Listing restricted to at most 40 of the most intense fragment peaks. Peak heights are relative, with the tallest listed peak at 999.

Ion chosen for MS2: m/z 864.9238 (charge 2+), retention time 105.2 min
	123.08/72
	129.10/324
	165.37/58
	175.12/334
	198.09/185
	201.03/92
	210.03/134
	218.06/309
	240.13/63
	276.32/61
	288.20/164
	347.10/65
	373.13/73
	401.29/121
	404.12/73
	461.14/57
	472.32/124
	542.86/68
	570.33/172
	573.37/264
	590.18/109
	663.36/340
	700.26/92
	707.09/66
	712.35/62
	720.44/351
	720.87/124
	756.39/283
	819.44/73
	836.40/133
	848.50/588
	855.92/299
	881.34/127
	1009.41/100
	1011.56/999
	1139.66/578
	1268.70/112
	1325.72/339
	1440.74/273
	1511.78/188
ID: GC[Carbamidomethyl]ADGEKYQFTALLR
Chance of being right: 99%
Theoretical neutral mass: 1727.8301 Da
Precursor error: +1.7 ppm
Intensity explained: 85%
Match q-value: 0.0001
Residues whose order the peaks leave open: none
Matched peaks:
  175.12 y1
  218.06 b2
  288.20 y2
  347.10 int C[Carbamidomethyl]AD
  373.13 int ADGE
  401.29 y3
  404.12 b4
  461.14 b5
  472.32 y4
  570.33 y9^2
  573.37 y5
  590.18 b6
  663.36 y11^2
  700.26 b7-18
  712.35 y12-17^2
  720.44 y6
  720.87 y12^2
  756.39 y13^2
  836.40 y14^2
  848.50 y7
  855.92 precursor-18^2
  881.34 b8
  1009.41 b9
  1011.56 y8
  1139.66 y9
  1268.70 y10
  1325.72 y11
  1440.74 y12
  1511.78 y13

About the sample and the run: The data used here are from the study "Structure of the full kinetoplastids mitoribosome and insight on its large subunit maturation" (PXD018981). Species listed for the study: Leishmania tarentolae and Trypanosoma cruzi cruzi. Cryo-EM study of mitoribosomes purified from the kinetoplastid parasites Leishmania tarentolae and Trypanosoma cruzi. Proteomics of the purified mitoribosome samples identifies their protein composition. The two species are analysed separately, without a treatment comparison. Enzyme used for proteolysis: trypsin. Spectra were acquired on Q Exactive.